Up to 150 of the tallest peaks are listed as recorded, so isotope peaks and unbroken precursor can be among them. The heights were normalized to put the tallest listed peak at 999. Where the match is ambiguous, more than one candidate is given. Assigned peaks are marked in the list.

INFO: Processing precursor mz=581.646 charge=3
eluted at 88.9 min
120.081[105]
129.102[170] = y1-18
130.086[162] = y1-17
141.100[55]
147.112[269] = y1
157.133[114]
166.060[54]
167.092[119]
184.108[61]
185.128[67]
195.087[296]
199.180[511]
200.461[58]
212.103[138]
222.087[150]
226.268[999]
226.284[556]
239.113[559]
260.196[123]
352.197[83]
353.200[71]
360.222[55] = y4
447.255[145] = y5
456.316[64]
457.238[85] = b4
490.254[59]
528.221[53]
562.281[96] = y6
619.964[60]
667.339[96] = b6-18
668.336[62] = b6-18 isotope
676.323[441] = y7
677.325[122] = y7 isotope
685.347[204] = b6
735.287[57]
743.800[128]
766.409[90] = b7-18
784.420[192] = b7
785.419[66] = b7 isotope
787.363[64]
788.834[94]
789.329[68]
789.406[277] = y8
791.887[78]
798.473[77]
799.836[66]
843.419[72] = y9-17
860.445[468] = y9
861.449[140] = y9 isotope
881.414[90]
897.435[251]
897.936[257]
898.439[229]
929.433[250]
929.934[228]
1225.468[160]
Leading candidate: QNTLLDVVAINDSGGVK
Estimated probability: 0.99
Alternative assignments: -
PTMs: none
Monoisotopic mass: 1741.9210 Da
Intensity explained: 33%
Cleavages seen: 10 of 16
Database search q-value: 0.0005
From protein: Glyceraldehyde-3-phosphate dehydrogenase A, chloroplastic (GAPA, P50362)
Organism: Chlamydomonas reinhardtii
Order taken from the database: Q1-L4, L5-D6, G14-V16

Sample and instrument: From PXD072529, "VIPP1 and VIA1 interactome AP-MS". Species listed for the study: Synechocystis sp. PCC 6803 and Chlamydomonas reinhardtii. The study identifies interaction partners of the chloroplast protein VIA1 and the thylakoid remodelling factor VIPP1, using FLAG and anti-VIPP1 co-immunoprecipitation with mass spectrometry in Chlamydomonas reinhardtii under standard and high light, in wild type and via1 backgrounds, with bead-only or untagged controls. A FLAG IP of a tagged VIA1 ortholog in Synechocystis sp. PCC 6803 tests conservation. Digitonin lysis, anti-VIPP1 (Protein A Dynabeads) or anti-FLAG M2 immunoprecipitation, SDS-PAGE, in-gel reduction, alkylation and trypsin digestion; nano-LC C18 with Orbitrap Exploris 480 FAIMS DDA or Orbitrap Astral DIA. Sample conditions: extract: co-immunoprecipitation eluate, in-gel trypsin digest. Enzyme: trypsin. Ions fragmented via HCD.